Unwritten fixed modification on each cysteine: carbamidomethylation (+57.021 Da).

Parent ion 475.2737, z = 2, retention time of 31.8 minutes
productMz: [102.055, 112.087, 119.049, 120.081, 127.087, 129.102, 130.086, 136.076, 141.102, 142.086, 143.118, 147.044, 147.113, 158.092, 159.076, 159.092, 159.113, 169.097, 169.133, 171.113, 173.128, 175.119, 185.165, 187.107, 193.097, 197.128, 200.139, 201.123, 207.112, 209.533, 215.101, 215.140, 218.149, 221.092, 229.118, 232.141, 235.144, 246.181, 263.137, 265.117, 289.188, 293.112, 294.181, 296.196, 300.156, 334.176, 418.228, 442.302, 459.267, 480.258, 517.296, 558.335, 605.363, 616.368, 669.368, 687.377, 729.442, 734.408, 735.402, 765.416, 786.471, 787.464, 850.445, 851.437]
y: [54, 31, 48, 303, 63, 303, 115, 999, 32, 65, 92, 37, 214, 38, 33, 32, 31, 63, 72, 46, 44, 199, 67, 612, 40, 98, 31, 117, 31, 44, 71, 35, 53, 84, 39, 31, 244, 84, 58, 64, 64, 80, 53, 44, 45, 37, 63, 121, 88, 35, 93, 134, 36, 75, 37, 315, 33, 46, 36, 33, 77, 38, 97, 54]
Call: YGLVVEAAK [0.99]
Modifications: none
Chemical formula: C44H72N10O13
Share of listed intensity explained: 39%
Backbone bonds with an ion: 8 of 8
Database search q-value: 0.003
Measured neutral mass: 948.533 Da
Matched peaks: 136.076: imm(Y); 129.102: y1-H2O; 147.113: y1; 201.123: y2-NH3; 130.086: y1-NH3; 517.296: y5; 221.092: b2; 786.471: y8; 616.368: y6; 289.188: y3; 418.228: y4; 102.055: imm(E); 218.149: y2; 300.156: internal VEA; 193.097: a2; 334.176: b3; 729.442: y7; 200.139: y2-H2O

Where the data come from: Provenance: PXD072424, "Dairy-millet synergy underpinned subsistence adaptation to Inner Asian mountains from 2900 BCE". Conditions of this sample: organism: Homo sapiens; material: dental calculus; extract: EDTA demineralization, FASP tryptic digest. Proteins were subjected to digestion with trypsin. Acquired on Q Exactive HF.